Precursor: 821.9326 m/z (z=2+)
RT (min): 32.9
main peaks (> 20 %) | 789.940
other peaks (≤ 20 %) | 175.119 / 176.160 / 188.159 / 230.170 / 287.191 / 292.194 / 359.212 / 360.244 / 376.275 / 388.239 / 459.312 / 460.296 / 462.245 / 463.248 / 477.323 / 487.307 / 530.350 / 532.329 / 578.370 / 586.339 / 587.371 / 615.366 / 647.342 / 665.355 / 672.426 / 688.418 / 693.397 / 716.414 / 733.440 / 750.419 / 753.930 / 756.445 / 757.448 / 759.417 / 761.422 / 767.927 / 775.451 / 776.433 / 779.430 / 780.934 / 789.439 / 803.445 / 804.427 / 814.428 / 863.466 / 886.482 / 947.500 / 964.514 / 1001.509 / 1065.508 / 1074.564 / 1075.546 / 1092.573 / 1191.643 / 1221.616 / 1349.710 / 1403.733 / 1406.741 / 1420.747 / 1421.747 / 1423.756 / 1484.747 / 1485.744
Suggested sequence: [+229.1629]-GTVQTSM[+15.9949]DTTK[+229.1629] (confidence 99%)
PTMs: a TMT 6/10/11-plex tag on the N-terminus, oxidation on M7 and a TMT 6/10/11-plex tag on K11; Theoretical neutral mass: 1641.8649 Da; Error: -8.7 ppm; Matched intensity: 65%; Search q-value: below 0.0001; Protein match: Perilipin-4 (PLIN4, A0A3Q2LFC7); Residues: 382-392
Identified fragments: parent-CH4SO++ (789.940), tag ion (230.170), y3 (578.370), b4 (615.366), y1 (376.275), b3 (487.307), b2 (388.239), b8-CH4SO (1001.509), a3 (459.312), y7-CH4SO (964.514), y2 (477.323), y6-CH4SO (863.466), b5 (716.414), a6 (775.451), y8-CH4SO (1092.573), b6 (803.445), y4 (693.397), b1 (287.191), a2 (360.244), y5-CH4SO (776.433), y2-NH3 (460.296), a4 (587.371), b8 (1065.508), y9-CH4SO (1191.643), a5 (688.418), b7-CH4SO (886.482)

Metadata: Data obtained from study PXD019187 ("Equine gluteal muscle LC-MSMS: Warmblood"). In terms of species, the sample is from Equus caballus. The sample: strain: Warmblood; material: gluteus medius muscle; mixed groups: myofibrillar myopathy and control horses in one TMT10 set; extract: RIPA buffer protein extract, tryptic peptides. The protease here was trypsin. Note that the instrument was Q Exactive HF.